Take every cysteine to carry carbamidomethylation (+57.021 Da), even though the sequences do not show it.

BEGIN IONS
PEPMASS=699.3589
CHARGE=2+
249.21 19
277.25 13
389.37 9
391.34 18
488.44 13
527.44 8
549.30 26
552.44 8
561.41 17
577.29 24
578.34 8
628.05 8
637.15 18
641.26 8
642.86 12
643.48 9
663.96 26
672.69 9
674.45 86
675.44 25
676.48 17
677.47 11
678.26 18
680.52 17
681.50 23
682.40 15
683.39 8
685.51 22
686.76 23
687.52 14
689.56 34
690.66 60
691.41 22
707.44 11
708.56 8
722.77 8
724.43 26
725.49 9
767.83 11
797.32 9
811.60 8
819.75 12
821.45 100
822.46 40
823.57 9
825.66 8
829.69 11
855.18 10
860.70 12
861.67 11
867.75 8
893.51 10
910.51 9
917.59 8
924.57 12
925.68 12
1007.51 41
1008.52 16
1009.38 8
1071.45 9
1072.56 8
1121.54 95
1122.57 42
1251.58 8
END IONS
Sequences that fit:
1. IYNWFGEVIEK (almost certain)
Modified residues: none | Monoisotopic mass: 1396.7027 Da | Precursor error: +0.4 ppm | Bond coverage: 8 of 10 | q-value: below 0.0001 | Observed mass: 1396.703 Da | Residues the ladder does not order: G6-E7, I9-E10
Peak assignments:
389.37,y3
488.44,y4
674.45,y6
821.45,y7
1007.51,y8
1121.54,y9
561.41,y9 2+
642.86,y10 2+
277.25,b2
391.34,b3
577.29,b4
724.43,b5
910.51,b7
1251.58,b10
552.44,y9-H2O 2+
249.21,a2
549.30,a4
690.66,prec-H2O 2+
578.34,b4 M+1
675.44,y6 M+1
725.49,b5 M+1
822.46,y7 M+1
1008.52,y8 M+1

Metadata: The material is from Magallana gigas. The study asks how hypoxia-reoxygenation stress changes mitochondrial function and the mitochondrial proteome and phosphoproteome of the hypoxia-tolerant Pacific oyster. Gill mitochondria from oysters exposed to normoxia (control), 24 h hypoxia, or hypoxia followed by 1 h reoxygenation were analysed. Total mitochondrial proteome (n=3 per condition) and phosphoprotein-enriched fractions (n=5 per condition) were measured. Conditions of this sample: material: gill mitochondria; extract: phosphoprotein-enriched mitochondrial proteins. Enzymatic digestion was performed using trypsin. Low-resolution MS/MS; allow 0.5 m/z on fragment masses.